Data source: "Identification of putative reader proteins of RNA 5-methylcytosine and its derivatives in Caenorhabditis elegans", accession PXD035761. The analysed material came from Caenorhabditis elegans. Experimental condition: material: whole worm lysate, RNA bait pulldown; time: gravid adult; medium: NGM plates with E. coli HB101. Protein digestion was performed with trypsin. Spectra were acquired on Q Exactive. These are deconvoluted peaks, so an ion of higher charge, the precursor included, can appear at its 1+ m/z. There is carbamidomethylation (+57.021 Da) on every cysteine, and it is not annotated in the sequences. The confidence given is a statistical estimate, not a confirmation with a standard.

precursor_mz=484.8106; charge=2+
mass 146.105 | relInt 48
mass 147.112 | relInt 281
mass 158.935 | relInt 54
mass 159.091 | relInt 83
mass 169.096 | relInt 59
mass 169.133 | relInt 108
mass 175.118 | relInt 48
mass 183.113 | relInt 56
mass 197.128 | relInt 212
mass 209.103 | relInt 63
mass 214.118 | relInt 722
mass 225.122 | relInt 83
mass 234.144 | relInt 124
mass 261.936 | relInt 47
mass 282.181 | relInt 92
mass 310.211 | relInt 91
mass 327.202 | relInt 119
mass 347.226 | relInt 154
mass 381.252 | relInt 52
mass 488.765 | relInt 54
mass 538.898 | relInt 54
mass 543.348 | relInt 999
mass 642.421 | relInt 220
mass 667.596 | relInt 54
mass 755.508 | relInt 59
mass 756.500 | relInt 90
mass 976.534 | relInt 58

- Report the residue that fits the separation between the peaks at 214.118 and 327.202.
  The gap comes to 113.084. The residue that fits is leucine or isoleucine (L/I), residue mass 113.084.

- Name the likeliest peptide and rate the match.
  VNIVPVISK
Chance of being right: 0.99

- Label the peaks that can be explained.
  y1+ at 147.112, y2+ at 234.144, y3+ at 347.226, y5+ at 543.348, y6+ at 642.421, y7+ at 755.508, b2+ at 214.118, b3+ at 327.202, int VP-CO at 169.133, int VP at 197.128, int IVP at 310.211

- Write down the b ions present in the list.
  b2 and b3.

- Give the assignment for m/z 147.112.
  The annotation at m/z 147.112 is y1+, which stands for the last residue (K), charge 1+.

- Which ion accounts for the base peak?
  The annotation at m/z 543.348 is y5+, which stands for the last 5 residues (PVISK), charge 1+.

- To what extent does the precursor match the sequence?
  theoretical_mz=484.8106; error=0.0 ppm.